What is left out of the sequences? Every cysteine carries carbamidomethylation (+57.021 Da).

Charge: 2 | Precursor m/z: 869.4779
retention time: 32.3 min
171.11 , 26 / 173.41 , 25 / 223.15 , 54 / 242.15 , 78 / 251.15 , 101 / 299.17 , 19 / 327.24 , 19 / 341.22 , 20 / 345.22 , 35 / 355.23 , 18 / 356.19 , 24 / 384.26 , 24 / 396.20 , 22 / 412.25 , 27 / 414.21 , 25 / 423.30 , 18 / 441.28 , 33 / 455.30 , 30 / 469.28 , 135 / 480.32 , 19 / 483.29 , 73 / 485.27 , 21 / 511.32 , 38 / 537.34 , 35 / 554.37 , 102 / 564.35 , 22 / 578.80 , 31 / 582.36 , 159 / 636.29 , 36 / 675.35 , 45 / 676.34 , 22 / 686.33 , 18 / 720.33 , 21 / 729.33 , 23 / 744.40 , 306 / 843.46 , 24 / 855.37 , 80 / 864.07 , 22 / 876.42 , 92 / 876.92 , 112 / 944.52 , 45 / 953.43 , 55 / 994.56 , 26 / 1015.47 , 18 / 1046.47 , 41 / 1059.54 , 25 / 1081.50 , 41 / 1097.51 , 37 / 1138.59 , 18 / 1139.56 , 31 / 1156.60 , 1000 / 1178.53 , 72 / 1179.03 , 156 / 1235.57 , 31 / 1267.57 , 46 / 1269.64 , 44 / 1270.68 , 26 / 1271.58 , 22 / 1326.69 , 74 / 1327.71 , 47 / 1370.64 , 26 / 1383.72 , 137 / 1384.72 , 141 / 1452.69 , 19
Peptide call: VAALGGLPDTVPGTTVNR (prob. 99%)
Molecular formula: C75H128N22O25 | Monoisotopic mass: 1736.9421 Da | Intensity explained: 60% | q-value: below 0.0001 | Source protein: Beta-ketoadipyl-CoA thiolase (pcaF2, A0A0D8FSY7) | Protein positions: 72-89 | Species: Ferrimicrobium acidiphilum | Measured neutral mass: 1736.941 Da | Peptide ends: one end was not made by the enzyme | Order taken from the database: V1-A2, P12-R18
Fragment annotation:
y_7 744.40
y_8 843.46
y_9 944.52
y_10 1059.54
y_11 1156.60
y_11²⁺ 578.80
y_13 1326.69
y_14 1383.72
b_2 171.11
b_3 242.15
b_4 355.23
b_5 412.25
b_6 469.28
b_7 582.36
b_11 994.56
y_11-H2O 1138.59
y_11-NH3 1139.56
b_7-H2O 564.35
a_4 327.24
a_5 384.26
a_6 441.28
a_7 554.37
ALGG internal 299.17
LGGL internal 341.22
y_14+i 1384.72

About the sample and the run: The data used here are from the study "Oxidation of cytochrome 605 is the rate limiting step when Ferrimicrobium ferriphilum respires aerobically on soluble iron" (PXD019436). Origin (species): Ferrimicrobium acidiphilum DSM 19497. Experimental condition: strain: DSM 19497; material: cells. Digest: trypsin. Which instrument and fragmentation? Orbitrap Fusion and HCD.